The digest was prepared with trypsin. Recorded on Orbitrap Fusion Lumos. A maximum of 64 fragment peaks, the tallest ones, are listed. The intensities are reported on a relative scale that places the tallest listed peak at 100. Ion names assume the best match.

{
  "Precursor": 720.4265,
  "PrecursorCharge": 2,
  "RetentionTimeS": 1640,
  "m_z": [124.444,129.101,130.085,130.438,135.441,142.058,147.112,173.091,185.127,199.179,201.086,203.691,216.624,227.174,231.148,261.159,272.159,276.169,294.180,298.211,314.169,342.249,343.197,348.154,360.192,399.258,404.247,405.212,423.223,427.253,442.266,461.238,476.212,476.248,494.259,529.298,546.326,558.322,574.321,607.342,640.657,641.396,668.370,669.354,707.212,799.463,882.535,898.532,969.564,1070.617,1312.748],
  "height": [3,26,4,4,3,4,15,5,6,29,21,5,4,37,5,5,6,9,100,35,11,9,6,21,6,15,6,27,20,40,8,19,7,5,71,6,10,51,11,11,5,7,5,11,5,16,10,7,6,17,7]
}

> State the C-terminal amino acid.
Lysine, written K.

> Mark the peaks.
129.101 -> y1-H2O | 130.085 -> y1-NH3 | 147.112 -> y1 | 404.247 -> y4 | 558.322 -> y6 | 641.396 -> b7 | 668.370 -> y7-H2O | 669.354 -> y7-NH3 | 799.463 -> y8 | 882.535 -> b9 | 898.532 -> y9 | 969.564 -> y10 | 1070.617 -> y11

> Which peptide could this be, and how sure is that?
KAGITAVIQPGGSIK [99%]

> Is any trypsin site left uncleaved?
1 missed: after K1.